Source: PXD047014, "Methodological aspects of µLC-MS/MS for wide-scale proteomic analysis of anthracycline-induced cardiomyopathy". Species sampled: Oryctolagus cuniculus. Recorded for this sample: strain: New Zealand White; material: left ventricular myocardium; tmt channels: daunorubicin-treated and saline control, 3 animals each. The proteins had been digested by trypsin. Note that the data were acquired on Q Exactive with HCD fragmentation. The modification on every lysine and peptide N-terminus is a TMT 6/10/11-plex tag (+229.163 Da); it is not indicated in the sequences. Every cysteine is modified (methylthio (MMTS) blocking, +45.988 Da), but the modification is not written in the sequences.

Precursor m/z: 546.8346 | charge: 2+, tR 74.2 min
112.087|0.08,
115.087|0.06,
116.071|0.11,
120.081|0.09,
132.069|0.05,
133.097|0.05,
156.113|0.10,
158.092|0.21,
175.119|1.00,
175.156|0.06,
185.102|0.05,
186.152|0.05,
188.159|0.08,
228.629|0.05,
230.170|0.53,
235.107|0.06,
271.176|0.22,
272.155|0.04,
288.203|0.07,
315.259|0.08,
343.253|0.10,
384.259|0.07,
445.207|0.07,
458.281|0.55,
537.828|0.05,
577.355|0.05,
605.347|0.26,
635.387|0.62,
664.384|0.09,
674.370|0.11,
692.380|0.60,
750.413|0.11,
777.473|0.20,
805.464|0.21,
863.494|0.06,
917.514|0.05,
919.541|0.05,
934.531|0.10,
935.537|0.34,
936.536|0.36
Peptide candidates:
- LDFSLIR (probable, 95%)
Modifications: only the fixed ones
Molecular formula: C48[13C]4H86N11[15N]O13
Theoretical neutral mass: 1091.6542 Da
Intensity explained: 76%
Backbone bonds with an ion: 6 of 6
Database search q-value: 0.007
Protein match: Bifunctional purine biosynthesis protein ATIC (ATIC, U3KMZ3)
Neutral mass: 1091.655 Da
Residues whose order the peaks leave open: none
Annotation:
112.09 Imm-R-NH3
120.08 Imm-F
158.09 y(1)-NH3
175.12 y(1)
230.17 tag ion
235.11 int FS
271.18 y(2)-NH3
288.20 y(2)
315.26 a(1)
343.25 b(1)
384.26 y(3)-NH3
458.28 b(2)
537.83 precursor-H2O++
577.36 a(3)
605.35 b(3)
635.39 y(5)
664.38 a(4)
674.37 b(4)-H2O
692.38 b(4)
750.41 y(6)
777.47 a(5)
805.46 b(5)